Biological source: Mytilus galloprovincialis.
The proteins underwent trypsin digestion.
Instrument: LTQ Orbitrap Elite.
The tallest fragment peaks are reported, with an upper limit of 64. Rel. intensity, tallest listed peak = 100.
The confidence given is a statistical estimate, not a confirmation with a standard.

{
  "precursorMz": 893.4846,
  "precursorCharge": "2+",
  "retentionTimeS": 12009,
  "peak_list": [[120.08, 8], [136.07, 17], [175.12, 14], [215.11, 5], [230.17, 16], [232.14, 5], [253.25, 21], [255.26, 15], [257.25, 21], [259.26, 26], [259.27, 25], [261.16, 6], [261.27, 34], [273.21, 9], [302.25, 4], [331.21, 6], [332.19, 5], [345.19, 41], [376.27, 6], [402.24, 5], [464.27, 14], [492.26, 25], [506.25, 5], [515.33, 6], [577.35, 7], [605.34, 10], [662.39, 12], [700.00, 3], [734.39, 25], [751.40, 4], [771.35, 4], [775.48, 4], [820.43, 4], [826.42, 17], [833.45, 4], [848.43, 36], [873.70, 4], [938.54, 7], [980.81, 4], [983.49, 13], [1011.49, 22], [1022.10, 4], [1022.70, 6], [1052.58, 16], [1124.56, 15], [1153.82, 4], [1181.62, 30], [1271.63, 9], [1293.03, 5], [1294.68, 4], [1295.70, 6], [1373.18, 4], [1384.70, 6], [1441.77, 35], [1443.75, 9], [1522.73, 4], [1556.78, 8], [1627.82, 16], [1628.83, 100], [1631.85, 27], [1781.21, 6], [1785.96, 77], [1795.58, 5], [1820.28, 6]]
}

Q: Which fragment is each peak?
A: 175.12 is y1, 232.14 is y2, 331.21 is y3, 402.24 is y4, 515.33 is y5, 662.39 is y6, 775.48 is y7, 938.54 is y8, 1052.58 is y9, 1181.62 is y10, 1441.77 is y12, 345.19 is b1, 492.26 is b2, 605.34 is b3, 734.39 is b4, 848.43 is b5, 1011.49 is b6, 1124.56 is b7, 1271.63 is b8, 215.11 is y2-NH3, 464.27 is a2, 577.35 is a3, 820.43 is a5, 1785.96 is prec, 261.16 is int(FL), 332.19 is int(FLA), 120.08 is Imm-F, 136.07 is Imm-Y, 230.17 is intact tag

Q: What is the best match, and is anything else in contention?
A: (+229.16)-DFLENYIFLAVGR
How sure: very strong

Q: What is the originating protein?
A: RNA helicase (MGAL_10B055358, A0A8B6C6W9), residues 561 to 573.